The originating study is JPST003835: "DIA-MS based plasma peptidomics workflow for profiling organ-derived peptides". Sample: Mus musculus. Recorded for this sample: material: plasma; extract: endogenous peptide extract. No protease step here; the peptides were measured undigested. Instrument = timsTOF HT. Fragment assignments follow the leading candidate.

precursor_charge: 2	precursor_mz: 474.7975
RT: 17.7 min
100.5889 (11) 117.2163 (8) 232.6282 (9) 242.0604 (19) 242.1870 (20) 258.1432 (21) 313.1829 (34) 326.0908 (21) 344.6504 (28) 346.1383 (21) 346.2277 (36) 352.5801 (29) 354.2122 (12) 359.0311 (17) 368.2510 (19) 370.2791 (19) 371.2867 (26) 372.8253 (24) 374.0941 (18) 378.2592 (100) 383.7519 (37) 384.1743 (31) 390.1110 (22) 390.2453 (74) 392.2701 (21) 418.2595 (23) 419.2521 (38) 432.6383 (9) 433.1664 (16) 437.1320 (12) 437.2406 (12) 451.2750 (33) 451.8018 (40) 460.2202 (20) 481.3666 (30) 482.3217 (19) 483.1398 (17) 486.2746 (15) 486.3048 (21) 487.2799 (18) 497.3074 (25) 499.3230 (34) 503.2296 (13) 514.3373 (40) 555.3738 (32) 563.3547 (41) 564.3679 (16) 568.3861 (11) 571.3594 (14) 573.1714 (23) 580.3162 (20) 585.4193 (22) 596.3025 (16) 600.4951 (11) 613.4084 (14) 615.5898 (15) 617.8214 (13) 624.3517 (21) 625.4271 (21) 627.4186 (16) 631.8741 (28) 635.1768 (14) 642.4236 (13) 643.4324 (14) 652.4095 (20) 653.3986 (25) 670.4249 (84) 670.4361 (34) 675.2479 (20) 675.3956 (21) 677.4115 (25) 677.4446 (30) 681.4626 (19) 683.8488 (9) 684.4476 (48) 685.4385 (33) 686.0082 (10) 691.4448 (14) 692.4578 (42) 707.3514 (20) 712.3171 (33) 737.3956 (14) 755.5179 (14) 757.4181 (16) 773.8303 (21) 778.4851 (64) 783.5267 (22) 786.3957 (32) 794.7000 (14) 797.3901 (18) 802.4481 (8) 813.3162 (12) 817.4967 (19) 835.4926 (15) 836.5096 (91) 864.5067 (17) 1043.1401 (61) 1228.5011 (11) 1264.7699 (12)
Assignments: 563.3547: y5 | 691.4448: y6 +K | 346.2277: y6++ | 778.4851: y7 +S | 835.4926: y8 +G | 418.2595: y8++ | 258.1432: b3 +IGS | 499.3230: b5 +KI | 627.4186: b6 +K | 684.4476: b7 +G | 817.4967: y8-H2O | 383.7519: b8-NH3++
Suggested sequence: IGSKIKGVF (prob. 99%)
Formula: C45H77N11O11 | Precursor mass error: +0.0 ppm | From protein: Sorting nexin-14 (Snx14, Q8BHY8)